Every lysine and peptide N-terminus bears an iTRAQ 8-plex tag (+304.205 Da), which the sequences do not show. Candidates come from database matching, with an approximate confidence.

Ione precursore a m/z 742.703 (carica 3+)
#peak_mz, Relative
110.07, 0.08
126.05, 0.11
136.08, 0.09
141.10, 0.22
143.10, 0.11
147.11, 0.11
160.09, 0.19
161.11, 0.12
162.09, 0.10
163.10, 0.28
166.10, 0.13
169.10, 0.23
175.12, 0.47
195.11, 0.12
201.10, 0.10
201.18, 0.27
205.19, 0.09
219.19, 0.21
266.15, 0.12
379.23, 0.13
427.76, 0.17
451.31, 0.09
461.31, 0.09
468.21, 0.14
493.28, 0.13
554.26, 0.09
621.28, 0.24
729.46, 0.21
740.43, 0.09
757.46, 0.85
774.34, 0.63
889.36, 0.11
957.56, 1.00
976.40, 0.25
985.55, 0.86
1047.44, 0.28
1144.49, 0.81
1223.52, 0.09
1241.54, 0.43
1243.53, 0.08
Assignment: RAPGAPMPPASN[+0.9840]GYSYER [secure]
PTMs: deamidation on N12; Chemical formula: C90[13C]7H148N27[15N]O30S; Calculated mass: 2225.0842 Da; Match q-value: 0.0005
Assignments:
136.08 → imm(Y)
141.10 → int(AP-CO)
169.10 → int(AP)
175.12 → y1
195.11 → int(PP)
266.15 → int(PPA)
379.23 → b5²⁺
427.76 → b6²⁺
461.31 → b1
468.21 → int(PPASN[+0.9840])
493.28 → b7²⁺
554.26 → y4
621.28 → y11²⁺
729.46 → a5
740.43 → b5-NH3
757.46 → b5
774.34 → y6
889.36 → y7
957.56 → a7
976.40 → y8
985.55 → b7
1047.44 → y9
1144.49 → y10
1223.52 → y11-H2O
1241.54 → y11

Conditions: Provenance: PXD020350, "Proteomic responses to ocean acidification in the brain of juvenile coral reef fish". Organism(s): Acanthochromis polyacanthus. Sample conditions: material: whole brain; time: juvenile, 5 weeks old; extract: protein, tryptic peptides, SCX fractionated; mixed channels: control and elevated CO2 (short-term, long-term, inter-generational) for sensitive and tolerant parental phenotypes. The peptides result from digestion with trypsin. The measurements were made on Q Exactive HF.